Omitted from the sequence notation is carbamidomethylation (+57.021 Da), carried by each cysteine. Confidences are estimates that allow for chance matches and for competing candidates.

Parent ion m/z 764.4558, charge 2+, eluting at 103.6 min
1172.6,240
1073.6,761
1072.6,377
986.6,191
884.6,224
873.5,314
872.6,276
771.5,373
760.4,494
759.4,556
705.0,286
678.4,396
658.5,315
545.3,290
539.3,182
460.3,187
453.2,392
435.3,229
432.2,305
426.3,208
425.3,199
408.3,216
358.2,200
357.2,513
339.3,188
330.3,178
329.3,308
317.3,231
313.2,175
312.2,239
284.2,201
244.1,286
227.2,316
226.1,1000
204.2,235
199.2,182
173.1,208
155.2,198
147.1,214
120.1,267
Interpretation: ATALVSLLGLEDVVK
Probability: 0.99
Modified residues: none
Chemical formula: C69H122N16O22
Calculated mass: 1526.8920 Da
Precursor error: +3.3 ppm
Residues the ladder does not order: A1-T2, S6-L7, G9-E11, D12-V14
Assigned peaks: 147.1 -> y1, 155.2 -> b2-18, 173.1 -> b2, 226.1 -> b3-18, 244.1 -> b3, 339.3 -> b4-18, 357.2 -> b4, 460.3 -> y4, 678.4 -> y13(2+), 759.4 -> y7, 872.6 -> y8, 1072.6 -> y10

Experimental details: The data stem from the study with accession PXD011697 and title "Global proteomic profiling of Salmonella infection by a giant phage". This one is from Salmonella phage SPN3US. Sample details: material: cells; medium: M9CA medium with glucose. Digestion was done with trypsin. The peptides were measured on Orbitrap Fusion Lumos. Fragments were measured at unit resolution, so match them within 0.5 m/z.